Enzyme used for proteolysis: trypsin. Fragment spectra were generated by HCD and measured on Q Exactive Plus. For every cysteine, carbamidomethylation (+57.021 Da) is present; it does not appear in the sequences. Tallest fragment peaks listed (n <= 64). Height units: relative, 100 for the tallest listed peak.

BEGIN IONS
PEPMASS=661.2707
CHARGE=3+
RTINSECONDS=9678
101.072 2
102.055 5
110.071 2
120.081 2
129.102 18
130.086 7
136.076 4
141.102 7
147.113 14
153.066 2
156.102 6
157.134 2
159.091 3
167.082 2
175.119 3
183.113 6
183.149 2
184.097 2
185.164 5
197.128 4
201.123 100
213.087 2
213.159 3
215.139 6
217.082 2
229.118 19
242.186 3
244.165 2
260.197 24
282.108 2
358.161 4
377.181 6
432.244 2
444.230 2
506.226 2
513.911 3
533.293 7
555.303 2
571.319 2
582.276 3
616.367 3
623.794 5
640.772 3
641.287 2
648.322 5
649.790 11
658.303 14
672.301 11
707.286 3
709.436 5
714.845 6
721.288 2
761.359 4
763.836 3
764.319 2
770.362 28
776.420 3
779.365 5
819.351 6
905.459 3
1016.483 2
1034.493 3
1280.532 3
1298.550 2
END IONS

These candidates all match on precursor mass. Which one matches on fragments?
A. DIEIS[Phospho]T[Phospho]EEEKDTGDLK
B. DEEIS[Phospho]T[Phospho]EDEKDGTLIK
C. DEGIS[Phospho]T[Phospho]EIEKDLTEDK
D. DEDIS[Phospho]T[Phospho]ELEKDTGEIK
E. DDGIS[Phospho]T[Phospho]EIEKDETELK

A = DIEIS[Phospho]T[Phospho]EEEKDTGDLK. Count of matched b and y ions: 11 for A, 2 for B, 1 for C, 2 for D and 2 for E.

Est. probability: 0.99
Labelled peaks: 147.11: y1; 260.20: y2; 432.24: y4; 533.29: y5; 648.32: y6; 776.42: y7; 905.46: y8; 1034.49: y9; 582.28: y10(2+); 229.12: b2; 358.16: b3; 129.10: y1-H2O; 130.09: y1-NH3; 242.19: y2-H2O; 444.23: y8-H2O(2+); 1016.48: y9-H2O; 623.79: y11-H3PO4(2+); 707.29: y12-H3PO4(2+); 763.84: y13-H3PO4(2+); 721.29: b6-H3PO4; 201.12: a2; 217.08: internal-DT; 102.06: immonium E